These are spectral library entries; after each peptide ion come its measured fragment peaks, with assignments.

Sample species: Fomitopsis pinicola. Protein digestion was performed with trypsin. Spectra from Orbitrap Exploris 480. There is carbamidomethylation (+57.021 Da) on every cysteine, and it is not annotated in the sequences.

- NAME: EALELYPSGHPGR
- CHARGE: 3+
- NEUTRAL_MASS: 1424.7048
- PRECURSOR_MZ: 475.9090
peak	M/Z	rel_int %	ion
1	120.081	32
2	129.102	22
3	130.087	21
4	136.076	86	imm. Y
5	155.082	11	int PG
6	157.134	21
7	173.092	17	a2+
8	173.365	9
9	175.120	21	y1+
10	178.053	11
11	183.148	15
12	187.145	10
13	197.129	14
14	201.088	20	b2+
15	215.139	36	int LE-CO
16	226.559	88
17	231.183	9
18	233.165	14
19	243.134	58	int LE
20	246.158	9
21	249.159	24
22	261.145	17
23	268.167	12
24	305.656	15	y6++
25	329.193	26	y3+
26	354.183	100	y7++
27	378.664	9
28	388.907	9
29	419.745	24
30	425.188	12
31	427.698	9
32	435.714	20	y8++
33	495.241	11
34	502.589	11
35	502.925	20
36	520.280	13
37	523.273	19	y5+
38	545.307	27
39	610.309	37	y6+
40	644.375	12
41	689.359	41
42	698.794	10
43	707.358	92	y7+
44	741.425	33
45	811.907	10
46	836.424	19
47	905.930	10
48	1005.564	11
49	1290.441	10
Probability correct: 0.99

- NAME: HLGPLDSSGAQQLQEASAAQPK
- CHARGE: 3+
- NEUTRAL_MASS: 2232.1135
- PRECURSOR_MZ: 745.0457
peak	M/Z	rel_int %	ion
1	129.103	6	y1-H2O+
2	150.249	5
3	200.103	5	int AQ
4	226.526	8
5	226.551	100
6	244.165	32	y2+
7	251.151	9	b2+
8	257.126	8	int QQ
9	258.107	9	int QE
10	299.059	5
11	355.202	6	y3-NH3+
12	423.707	13	b9-H2O++
13	443.259	6	y4+
14	468.236	10	b10++
15	596.289	11	b12++
16	601.329	13	y6+
17	633.344	11	b6+
18	637.073	7
19	666.979	5
20	672.371	14	y7+
21	673.366	9
22	801.412	22	y8+
23	864.424	21	b9+
24	912.442	9	y9-NH3+
25	929.466	24	y9+
26	930.494	9
27	931.461	6	b19++
28	935.464	22	b10+
29	936.481	8
30	1042.558	8	y10+
31	1063.526	15	b11+
32	1064.516	9
33	1191.579	11	b12+
34	1192.563	14
35	1305.662	9
36	1581.582	6
37	2275.479	6
Probability correct: 0.99

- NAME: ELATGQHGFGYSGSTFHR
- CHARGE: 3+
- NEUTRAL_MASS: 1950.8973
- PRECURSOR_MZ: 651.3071
peak	M/Z	rel_int %	ion
1	129.102	8
2	136.075	22	imm. Y
3	144.714	7
4	149.044	8
5	161.743	8
6	167.056	15
7	175.119	15	y1+
8	187.087	9
9	197.128	10
10	215.139	26	a2+
11	221.085	14
12	225.043	14
13	226.551	100
14	239.096	22
15	246.124	21
16	274.120	10
17	285.007	7
18	355.070	25
19	359.028	57
20	429.088	32
21	485.526	8
22	491.987	9
23	644.347	17
24	676.819	11	y12++
25	677.312	9
26	704.345	15	y6+
27	743.424	14
28	791.370	10	y7+
29	819.871	10	y15++
30	855.392	10	y16++
31	857.454	9
32	914.482	20
33	1011.471	13	y9+
34	1029.508	34
35	1158.530	8	y10+
36	1215.562	10	y11+
37	1648.263	8
38	1707.300	8
Probability correct: 0.99

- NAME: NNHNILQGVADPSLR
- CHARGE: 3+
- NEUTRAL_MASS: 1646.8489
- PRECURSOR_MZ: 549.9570
peak	M/Z	rel_int %	ion
1	120.081	25
2	129.102	38	int GV-CO
3	136.076	11
4	138.055	6
5	143.118	7	int VA-CO
6	154.609	4
7	156.443	4
8	157.097	5	int GV
9	158.092	5	y1-NH3+
10	169.134	9
11	171.113	8	int VA
12	173.129	5
13	175.119	28	y1+
14	181.101	4
15	187.144	6
16	197.129	5
17	202.054	5
18	215.101	6
19	226.558	56
20	236.650	8	y4++
21	250.282	5
22	271.177	6	y2-NH3+
23	272.170	8
24	283.147	6
25	288.203	93	y2+
26	332.190	6
27	339.691	6
28	349.835	5
29	366.149	8	b3+
30	390.210	16
31	413.264	6
32	431.263	13
33	455.257	5	y4-NH3+
34	459.931	5
35	461.948	5
36	472.288	100	y4+
37	480.198	16	b4+
38	497.317	5
39	503.294	16
40	504.315	4
41	530.335	7
42	565.281	6	a5+
43	587.308	8	y5+
44	593.282	24	b5+
45	604.346	30
46	614.301	8
47	629.398	9
48	651.384	5
49	658.356	17	y6+
50	673.313	7
51	706.360	10	b6+
52	715.379	15
53	719.369	59
54	728.478	5
55	757.418	6	y7+
56	814.446	18	y8+
57	818.440	23
58	820.383	7
59	821.390	9
60	828.464	7
61	829.480	7
62	891.440	9	b8+
63	1002.517	6
Probability correct: 0.99